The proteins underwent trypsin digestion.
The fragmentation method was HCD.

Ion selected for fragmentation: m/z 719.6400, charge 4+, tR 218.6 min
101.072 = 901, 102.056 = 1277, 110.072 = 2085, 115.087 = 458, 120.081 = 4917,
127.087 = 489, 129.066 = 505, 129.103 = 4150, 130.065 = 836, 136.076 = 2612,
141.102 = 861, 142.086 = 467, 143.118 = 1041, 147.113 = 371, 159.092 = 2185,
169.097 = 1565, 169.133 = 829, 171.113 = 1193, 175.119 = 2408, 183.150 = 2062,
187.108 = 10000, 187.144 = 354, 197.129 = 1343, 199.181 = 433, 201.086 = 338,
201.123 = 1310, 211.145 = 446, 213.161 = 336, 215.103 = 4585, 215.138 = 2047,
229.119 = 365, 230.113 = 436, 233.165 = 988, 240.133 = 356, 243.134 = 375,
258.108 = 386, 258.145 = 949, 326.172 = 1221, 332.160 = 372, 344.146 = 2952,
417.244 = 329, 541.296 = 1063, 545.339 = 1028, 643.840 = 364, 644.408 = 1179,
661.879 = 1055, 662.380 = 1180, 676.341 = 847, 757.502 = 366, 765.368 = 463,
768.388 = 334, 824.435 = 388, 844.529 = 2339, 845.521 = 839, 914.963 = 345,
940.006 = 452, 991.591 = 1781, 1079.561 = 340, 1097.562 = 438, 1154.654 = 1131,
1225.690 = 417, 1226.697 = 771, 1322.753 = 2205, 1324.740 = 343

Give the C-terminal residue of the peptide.
R = arginine.

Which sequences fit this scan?
DVEIPLDSKPVSSWPAYFSIVKIER, high

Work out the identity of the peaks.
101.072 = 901 [unknown], 102.056 = 1277 [imm. E], 110.072 = 2085 [unknown], 115.087 = 458 [unknown], 120.081 = 4917 [imm. F],
127.087 = 489 [unknown], 129.066 = 505 [unknown], 129.103 = 4150 [unknown], 130.065 = 836 [unknown], 136.076 = 2612 [imm. Y],
141.102 = 861 [int PA-CO], 142.086 = 467 [unknown], 143.118 = 1041 [unknown], 147.113 = 371 [unknown], 159.092 = 2185 [imm. W],
169.097 = 1565 [int PA], 169.133 = 829 [int PV-CO], 171.113 = 1193 [unknown], 175.119 = 2408 [y1], 183.150 = 2062 [int IP-CO],
187.108 = 10000 [a2], 187.144 = 354 [unknown], 197.129 = 1343 [int PV], 199.181 = 433 [unknown], 201.086 = 338 [unknown],
201.123 = 1310 [int SI], 211.145 = 446 [int IP], 213.161 = 336 [int IV], 215.103 = 4585 [b2], 215.138 = 2047 [int EI-CO],
229.119 = 365 [int VE], 230.113 = 436 [unknown], 233.165 = 988 [unknown], 240.133 = 356 [unknown], 243.134 = 375 [int EI],
258.108 = 386 [unknown], 258.145 = 949 [unknown], 326.172 = 1221 [int PLD], 332.160 = 372 [int PAY], 344.146 = 2952 [b3],
417.244 = 329 [y3], 541.296 = 1063 [int PLDSK], 545.339 = 1028 [y4], 643.840 = 364 [unknown], 644.408 = 1179 [y5],
661.879 = 1055 [y11++], 662.380 = 1180 [y11++ iso1], 676.341 = 847 [unknown], 757.502 = 366 [y6], 765.368 = 463 [unknown],
768.388 = 334 [b14-H2O++], 824.435 = 388 [unknown], 844.529 = 2339 [y7], 845.521 = 839 [unknown], 914.963 = 345 [unknown],
940.006 = 452 [y16++], 991.591 = 1781 [y8], 1079.561 = 340 [unknown], 1097.562 = 438 [unknown], 1154.654 = 1131 [y9],
1225.690 = 417 [y10], 1226.697 = 771 [unknown], 1322.753 = 2205 [y11], 1324.740 = 343 [unknown]

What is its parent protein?
Laminin subunit alpha-4 (LAMA4, Q16363), residues 914 to 938.

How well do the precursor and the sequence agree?
Calc. m/z 719.6365, error +4.9 ppm.